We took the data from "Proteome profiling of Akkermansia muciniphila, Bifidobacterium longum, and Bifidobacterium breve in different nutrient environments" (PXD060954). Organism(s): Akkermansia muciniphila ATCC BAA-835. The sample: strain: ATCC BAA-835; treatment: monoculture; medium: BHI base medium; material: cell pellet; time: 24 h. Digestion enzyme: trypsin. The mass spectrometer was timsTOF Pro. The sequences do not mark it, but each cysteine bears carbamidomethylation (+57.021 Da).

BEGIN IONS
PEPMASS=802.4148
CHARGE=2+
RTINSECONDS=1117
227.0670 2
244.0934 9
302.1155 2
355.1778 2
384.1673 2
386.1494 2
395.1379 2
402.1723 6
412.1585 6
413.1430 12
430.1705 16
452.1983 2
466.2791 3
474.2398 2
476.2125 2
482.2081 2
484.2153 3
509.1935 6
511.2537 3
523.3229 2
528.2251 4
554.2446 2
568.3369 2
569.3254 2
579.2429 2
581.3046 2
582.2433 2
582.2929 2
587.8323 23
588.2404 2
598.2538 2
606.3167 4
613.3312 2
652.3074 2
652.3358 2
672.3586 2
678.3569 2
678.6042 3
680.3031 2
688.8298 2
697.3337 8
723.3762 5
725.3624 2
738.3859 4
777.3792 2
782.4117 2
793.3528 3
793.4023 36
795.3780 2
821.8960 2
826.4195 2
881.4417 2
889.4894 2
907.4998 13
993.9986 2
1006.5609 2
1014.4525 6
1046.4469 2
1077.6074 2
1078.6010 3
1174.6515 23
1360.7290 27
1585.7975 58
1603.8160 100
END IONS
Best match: QDWPAVIAAADKYR (secure)
Theoretical neutral mass: 1602.8154 Da
Bond coverage: 10 of 13
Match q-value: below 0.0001
Precursor neutral mass: 1602.815 Da
Stretches of unproven order: I7-A8, K12-R14
Explained peaks:
- prec, 1603.82
- prec-H2O²⁺, 793.40
- y12, 1360.73
- y11²⁺, 587.83
- y11, 1174.65
- b3, 430.17
- y8, 907.50
- b3-NH3, 413.14
- b2, 244.09
- b6, 697.33
- a3, 402.17
- b3-H2O, 412.16
- y6, 723.38
- y13²⁺, 738.39
- y3, 466.28
- b2-NH3, 227.07
- y10, 1077.61
- internal-PAVIAA, 523.32
- y9, 1006.56
- b5, 598.25
- y4, 581.30
- y12-NH3²⁺, 672.36
- b6-NH3, 680.30
- y7-NH3, 777.38
- y8-H2O, 889.49
- internal-WPA, 355.18
- y5, 652.34
- b8, 881.44
- internal-DW, 302.12